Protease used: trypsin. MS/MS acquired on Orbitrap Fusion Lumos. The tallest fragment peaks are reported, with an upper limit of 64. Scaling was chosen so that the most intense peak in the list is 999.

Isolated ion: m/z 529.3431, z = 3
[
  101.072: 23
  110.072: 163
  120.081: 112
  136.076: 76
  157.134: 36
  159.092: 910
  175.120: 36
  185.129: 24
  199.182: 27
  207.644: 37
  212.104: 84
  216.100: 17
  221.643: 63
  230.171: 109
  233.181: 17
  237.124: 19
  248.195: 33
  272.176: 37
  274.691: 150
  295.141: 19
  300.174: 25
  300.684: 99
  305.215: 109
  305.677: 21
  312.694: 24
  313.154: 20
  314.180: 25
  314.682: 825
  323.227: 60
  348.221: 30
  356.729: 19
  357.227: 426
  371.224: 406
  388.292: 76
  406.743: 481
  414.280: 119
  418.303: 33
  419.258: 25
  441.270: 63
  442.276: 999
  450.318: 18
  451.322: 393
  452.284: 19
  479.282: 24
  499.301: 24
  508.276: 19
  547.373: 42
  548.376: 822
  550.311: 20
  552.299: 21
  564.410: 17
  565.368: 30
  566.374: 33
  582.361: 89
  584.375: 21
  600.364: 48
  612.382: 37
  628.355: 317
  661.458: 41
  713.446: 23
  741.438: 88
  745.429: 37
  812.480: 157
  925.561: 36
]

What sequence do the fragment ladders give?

With m/z 529.3431 and charge 3+, the precursor has a neutral mass of 1585.007 Da.

Starting from water plus a proton (19.018), the y series reads from the C-terminus:
y1 451.322: +432.304 = K(+304.21)
y2 548.376: +97.054 = P
y3 661.458: +113.082 = L/I
Mass difference, last y ion to MH+: 924.56 = an unread stretch

b ladder, read from the N-terminal end, beginning with a proton (1.007):
b1 442.276: +441.269 = H with the terminal +304.21
b2 628.355: +186.079 = W
b3 741.438: +113.083 = L/I
b4 812.480: +71.042 = A
b5 925.561: +113.081 = L/I
Beyond the last b ion, up to the whole peptide (MH+, less water): 642.44 = an unread stretch

For the matched peptide, (tmtpro)-HWIALIPK(tmtpro), the calculated mass is 1585.000 Da. These steps cannot tell L from I.

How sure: confident
Peak labels:
442.276,b(1)
159.092,imm(W)
314.682,b(2)^2+
548.376,y(2)
406.743,b(4)^2+
371.224,b(3)^2+
451.322,y(1)
628.355,b(2)
110.072,imm(H)
812.480,b(4)
274.691,y(2)^2+
414.280,a(1)
305.215,cleaved tag
741.438,b(3)
221.643,b(1)^2+
600.364,a(2)
661.458,y(3)
272.176,int. WI-CO
925.561,b(5)
157.134,int. IA-CO
300.174,int. WI
185.129,int. IA
713.446,a(3)
305.677,b(2)-H2O^2+